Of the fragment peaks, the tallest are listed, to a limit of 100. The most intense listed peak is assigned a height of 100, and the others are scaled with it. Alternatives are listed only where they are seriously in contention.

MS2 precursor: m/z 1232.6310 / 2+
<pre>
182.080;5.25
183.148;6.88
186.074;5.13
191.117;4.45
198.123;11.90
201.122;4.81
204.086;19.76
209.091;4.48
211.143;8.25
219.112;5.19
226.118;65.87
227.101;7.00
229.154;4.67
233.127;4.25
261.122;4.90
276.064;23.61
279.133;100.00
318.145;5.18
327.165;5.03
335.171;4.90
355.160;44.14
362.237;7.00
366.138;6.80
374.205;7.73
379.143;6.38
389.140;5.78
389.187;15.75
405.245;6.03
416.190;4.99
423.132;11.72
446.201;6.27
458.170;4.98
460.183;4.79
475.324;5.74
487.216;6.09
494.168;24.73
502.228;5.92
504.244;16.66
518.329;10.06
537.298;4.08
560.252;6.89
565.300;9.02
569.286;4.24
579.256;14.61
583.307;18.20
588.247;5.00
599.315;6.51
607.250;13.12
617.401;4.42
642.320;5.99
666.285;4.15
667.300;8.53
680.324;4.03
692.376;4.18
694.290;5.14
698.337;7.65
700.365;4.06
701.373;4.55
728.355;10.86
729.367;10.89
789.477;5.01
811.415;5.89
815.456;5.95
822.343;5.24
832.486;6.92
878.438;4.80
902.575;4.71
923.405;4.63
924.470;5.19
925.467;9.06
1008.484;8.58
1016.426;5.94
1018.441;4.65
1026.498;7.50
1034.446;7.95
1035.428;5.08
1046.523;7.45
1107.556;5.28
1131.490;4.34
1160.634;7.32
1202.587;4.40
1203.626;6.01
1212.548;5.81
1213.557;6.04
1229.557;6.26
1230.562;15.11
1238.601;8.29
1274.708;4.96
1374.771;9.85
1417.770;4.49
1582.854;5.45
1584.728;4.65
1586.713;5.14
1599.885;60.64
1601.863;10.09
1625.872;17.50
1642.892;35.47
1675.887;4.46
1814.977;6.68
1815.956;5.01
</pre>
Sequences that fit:
- AFC(cam)DLSQPQTLEELNTVLK(carb)SK	50%
- AFC(cam)DLSQPQTLEELNTVLKSK(carb)	35%
- none of these	15%
What each peak is (first sequence):
405.245: y(3)
518.329: y(4)
617.401: y(5)
832.486: y(7)
1417.770: y(12)
1642.892: y(14)
219.112: b(2)
379.143: b(3)
494.168: b(4)
607.250: b(5)
694.290: b(6)
822.343: b(7)
815.456: y(7)-NH3
1625.872: y(14)-NH3
1131.490: b(10)-NH3
191.117: a(2)
579.256: a(5)
666.285: a(6)

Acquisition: The specimen is from Homo sapiens. Saliva from people presenting with symptoms suggestive of tuberculosis was profiled by label-free shotgun proteomics to find candidate diagnostic protein biomarkers. Eleven confirmed TB cases were age-matched with eleven patients with other respiratory diseases, and pooled TB and non-TB samples were also run. Enzyme: trypsin. Fragmentation: HCD; instrument: Q Exactive.